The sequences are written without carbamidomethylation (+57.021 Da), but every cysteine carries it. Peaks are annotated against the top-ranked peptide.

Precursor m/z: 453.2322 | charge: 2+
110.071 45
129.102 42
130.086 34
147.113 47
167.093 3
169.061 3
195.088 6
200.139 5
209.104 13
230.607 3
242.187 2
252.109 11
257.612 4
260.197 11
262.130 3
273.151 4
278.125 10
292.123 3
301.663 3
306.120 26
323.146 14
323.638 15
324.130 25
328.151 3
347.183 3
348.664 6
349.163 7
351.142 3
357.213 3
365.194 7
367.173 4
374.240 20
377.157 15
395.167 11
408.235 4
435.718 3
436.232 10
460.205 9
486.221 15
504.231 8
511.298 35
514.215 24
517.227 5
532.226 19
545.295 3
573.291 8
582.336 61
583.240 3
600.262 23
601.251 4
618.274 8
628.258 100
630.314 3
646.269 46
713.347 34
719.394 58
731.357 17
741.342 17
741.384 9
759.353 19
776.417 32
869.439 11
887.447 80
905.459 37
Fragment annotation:
ion	m/z
y1	147.11
y2	260.20
y3	374.24
y4	511.30
y5	582.34
y6	719.39
y7	776.42
b3	324.13
b4	395.17
b5	532.23
b6	646.27
b6++	323.64
b7	759.35
y1-H2O	129.10
y1-NH3	130.09
y2-H2O	242.19
y3-NH3	357.21
b2-H2O	169.06
b3-H2O	306.12
b4-H2O	377.16
b5-H2O	514.22
b5-H2O++	257.61
b6-H2O	628.26
b7-H2O	741.34
a4	367.17
a5	504.23
a6	618.27
a7	731.36
p	905.46
int(GH-CO)	167.09
int(GH)	195.09
int(HA)	209.10
int(HN)	252.11
int(AHN)	323.15
int(HNI)	365.19
int(AHNI)	436.23
int(HAHN)	460.21
immonium H	110.07
Candidate: EGHAHNIK (confidence 99%)
Formula: C38H60N14O12
Error: -1.8 ppm
Intensity explained: 77%
Backbone bonds with an ion: 7 of 7
Neutral mass: 904.450 Da

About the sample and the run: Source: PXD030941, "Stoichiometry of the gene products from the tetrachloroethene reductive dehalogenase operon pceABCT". Proteins were proteolysed with trypsin. MS instrument: Orbitrap Exploris 480.